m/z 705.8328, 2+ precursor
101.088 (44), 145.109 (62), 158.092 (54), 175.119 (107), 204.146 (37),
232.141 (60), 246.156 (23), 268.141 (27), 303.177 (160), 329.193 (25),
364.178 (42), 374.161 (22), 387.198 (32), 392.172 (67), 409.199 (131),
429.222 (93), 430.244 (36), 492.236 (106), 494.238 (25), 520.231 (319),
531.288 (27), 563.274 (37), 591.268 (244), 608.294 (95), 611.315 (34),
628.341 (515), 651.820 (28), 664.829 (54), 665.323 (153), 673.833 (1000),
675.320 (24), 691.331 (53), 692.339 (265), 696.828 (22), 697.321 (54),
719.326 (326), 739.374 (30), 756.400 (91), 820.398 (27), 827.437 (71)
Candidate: (itraq4)-SC(cam)QAQPTTM(ox)AR
Assignment confidence: confident
Modified residues: an iTRAQ 4-plex tag on the N-terminus, carbamidomethylation on C2 and oxidation on M9
Elemental formula: C52[13C]3H95N18[15N]O20S2
Calculated monoisotopic mass: 1409.6513 Da
Precursor error: -0.2 ppm
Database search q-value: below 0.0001
Source protein: Kappa-casein (CSN3, P02668)
Protein positions: 108-118
Species: Bos taurus
Order taken from the database: P6-T7, T8-M9
Peaks accounted for: 175.12 is y1 | 246.16 is y2 | 494.24 is y4 | 692.34 is y6 | 820.40 is y7 | 232.14 is b1 | 392.17 is b2 | 520.23 is b3 | 591.27 is b4 | 719.33 is b5 | 158.09 is y1-NH3 | 329.19 is y3-CH4SO | 430.24 is y4-CH4SO | 531.29 is y5-CH4SO | 628.34 is y6-CH4SO | 756.40 is y7-CH4SO | 827.44 is y8-CH4SO | 374.16 is b2-H2O | 204.15 is a1 | 364.18 is a2 | 492.24 is a3 | 563.27 is a4 | 691.33 is a5 | 673.83 is p-CH4SO++ | 696.83 is p-H2O++ | 697.32 is p-NH3++ | 145.11 is tag ion

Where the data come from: Organism: Homo sapiens. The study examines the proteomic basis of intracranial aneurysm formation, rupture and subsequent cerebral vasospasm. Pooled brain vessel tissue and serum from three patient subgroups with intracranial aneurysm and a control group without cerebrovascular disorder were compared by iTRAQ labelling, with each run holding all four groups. Experimental condition: material: brain vessel tissue; groups in itraq mix: control and three intracranial aneurysm subgroups (pooled). The proteins underwent trypsin digestion. Instrument and fragmentation method: LTQ Orbitrap, HCD.